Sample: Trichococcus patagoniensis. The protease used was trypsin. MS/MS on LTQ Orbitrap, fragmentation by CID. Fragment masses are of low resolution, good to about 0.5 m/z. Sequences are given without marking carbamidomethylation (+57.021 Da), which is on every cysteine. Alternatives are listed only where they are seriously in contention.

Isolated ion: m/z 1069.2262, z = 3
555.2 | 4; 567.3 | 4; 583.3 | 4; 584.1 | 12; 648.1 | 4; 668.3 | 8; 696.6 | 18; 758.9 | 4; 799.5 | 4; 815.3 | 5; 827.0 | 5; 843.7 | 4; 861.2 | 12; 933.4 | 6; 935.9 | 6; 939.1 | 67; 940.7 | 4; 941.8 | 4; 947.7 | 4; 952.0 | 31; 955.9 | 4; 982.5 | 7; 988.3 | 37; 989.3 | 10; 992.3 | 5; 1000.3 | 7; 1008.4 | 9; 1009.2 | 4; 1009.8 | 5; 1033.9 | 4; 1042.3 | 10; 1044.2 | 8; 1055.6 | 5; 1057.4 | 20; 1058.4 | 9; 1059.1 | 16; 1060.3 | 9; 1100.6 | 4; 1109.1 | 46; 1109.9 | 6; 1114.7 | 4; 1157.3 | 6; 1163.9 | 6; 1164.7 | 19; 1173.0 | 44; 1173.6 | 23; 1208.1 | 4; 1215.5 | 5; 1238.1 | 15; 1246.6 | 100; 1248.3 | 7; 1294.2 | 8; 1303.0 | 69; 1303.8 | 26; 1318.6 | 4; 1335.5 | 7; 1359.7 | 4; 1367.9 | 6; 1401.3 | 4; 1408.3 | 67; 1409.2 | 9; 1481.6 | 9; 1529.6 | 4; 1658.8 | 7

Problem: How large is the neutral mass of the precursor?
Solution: In daltons, 3204.657, from (m/z − 1.00728) × 3.

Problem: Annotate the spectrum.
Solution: y(22)^2 at 1246.6 | y(23)^2 at 1303.0 | y(25)^3 at 939.1 | y(25)^2 at 1408.3 | y(20)^2 at 1109.1 | y(21)^2 at 1173.0 | y(26)^3 at 988.3 | y(17)^2 at 952.0 | y(22)-17^2 or y(22)-18^2 at 1238.1 | b(5)-17 at 584.1 | b(7) at 861.2 | y(10)-17 at 1042.3 | b(17)-18^2 at 1008.4 | y(26)^2 or b(26)^2 at 1481.6 | y(12)^2 at 668.3 | y(15) at 1658.8 | y(12) at 1335.5 | b(16)^2 at 935.9 | y(24)^2 at 1359.7 | b(13)-18 at 1529.6

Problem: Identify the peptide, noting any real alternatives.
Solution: QDFPILFQTVNDEPLIYLDNAATSQKPK (prob. 0.99)

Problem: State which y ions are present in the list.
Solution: y12, y15, y17, y20, y21, y22, y23, y24, y25 and y26.